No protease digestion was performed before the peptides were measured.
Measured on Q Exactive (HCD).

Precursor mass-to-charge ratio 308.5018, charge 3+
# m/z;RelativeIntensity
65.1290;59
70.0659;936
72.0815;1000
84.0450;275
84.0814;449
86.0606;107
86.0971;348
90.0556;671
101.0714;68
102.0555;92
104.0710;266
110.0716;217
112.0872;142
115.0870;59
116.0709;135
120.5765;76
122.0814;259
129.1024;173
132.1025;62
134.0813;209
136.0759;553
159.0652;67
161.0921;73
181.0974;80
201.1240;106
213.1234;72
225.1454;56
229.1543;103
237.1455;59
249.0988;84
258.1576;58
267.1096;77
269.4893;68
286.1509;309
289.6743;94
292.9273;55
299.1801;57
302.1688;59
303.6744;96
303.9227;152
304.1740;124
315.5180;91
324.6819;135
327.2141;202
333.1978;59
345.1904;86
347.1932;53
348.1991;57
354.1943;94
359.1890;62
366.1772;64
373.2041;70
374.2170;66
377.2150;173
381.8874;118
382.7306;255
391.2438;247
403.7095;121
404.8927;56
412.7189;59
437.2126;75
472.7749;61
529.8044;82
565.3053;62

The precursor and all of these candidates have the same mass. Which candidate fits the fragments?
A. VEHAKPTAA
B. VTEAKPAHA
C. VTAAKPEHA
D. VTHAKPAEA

The answer is VEHAKPTAA, option A. A count of matched b and y ions gives 8 for A, 3 for B, 3 for C and 3 for D.

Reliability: 0.99
What each peak is: 70.0659 = immonium P, 72.0815 = immonium V, 84.0450 = immonium E-H2O, 84.0814 = immonium K-NH3, 90.0556 = y1, 102.0555 = immonium E, 110.0716 = immonium H, 161.0921 = y2, 201.1240 = a2, 348.1991 = y7 2+, 359.1890 = y4, 366.1772 = b3, 373.2041 = b7-H2O 2+, 403.7095 = y8-H2O 2+, 412.7189 = y8 2+, 437.2126 = b4, 565.3053 = b5